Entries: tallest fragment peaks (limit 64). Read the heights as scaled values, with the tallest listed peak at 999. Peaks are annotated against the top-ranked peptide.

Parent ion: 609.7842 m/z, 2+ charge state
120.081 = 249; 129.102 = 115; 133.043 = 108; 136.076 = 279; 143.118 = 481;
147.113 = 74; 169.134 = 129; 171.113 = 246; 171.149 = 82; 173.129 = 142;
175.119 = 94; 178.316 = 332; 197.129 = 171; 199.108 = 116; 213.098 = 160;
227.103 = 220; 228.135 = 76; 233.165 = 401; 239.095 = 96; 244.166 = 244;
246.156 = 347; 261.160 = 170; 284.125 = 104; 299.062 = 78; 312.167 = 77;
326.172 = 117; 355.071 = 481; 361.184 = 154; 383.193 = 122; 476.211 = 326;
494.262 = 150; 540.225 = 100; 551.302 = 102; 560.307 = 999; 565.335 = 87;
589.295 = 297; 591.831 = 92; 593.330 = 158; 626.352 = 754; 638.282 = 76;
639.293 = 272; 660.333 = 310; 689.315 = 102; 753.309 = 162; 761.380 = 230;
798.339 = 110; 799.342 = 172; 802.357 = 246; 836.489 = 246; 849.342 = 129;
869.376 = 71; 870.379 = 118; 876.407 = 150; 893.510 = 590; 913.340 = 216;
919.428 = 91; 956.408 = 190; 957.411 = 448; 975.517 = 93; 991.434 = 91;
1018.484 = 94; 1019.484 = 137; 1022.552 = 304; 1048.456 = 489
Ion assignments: 175.119: y1 +R; 246.156: y2 +A; 361.184: y3 +D; 476.211: y4 +N(deam); 589.295: y5 +L; 660.333: y6 +A; 761.380: y7 +T; 876.407: y8 +D; 991.434: y9 +D; 1048.456: y10 +G; 171.113: b2 +GL; 228.135: b3 +G; 143.118: a2
Assignment: GLGDDTALN(deam)DAR (prob. 0.99)
Elemental formula: C48H79N15O22
Theoretical neutral mass: 1217.5524 Da
Precursor mass error: +1.2 ppm
Cleavages seen: 10 of 11
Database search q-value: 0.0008
Measured neutral mass: 1217.554 Da
Residues whose order the peaks leave open: G1-L2

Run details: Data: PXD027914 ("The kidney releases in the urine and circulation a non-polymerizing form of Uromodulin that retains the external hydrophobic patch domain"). Species sampled: Homo sapiens. Experimental condition: method: Orbitrap Fusion Lumos, trypsin digest, EThcD. The peptides come from proteins digested with trypsin. How were the ions fragmented? By HCD.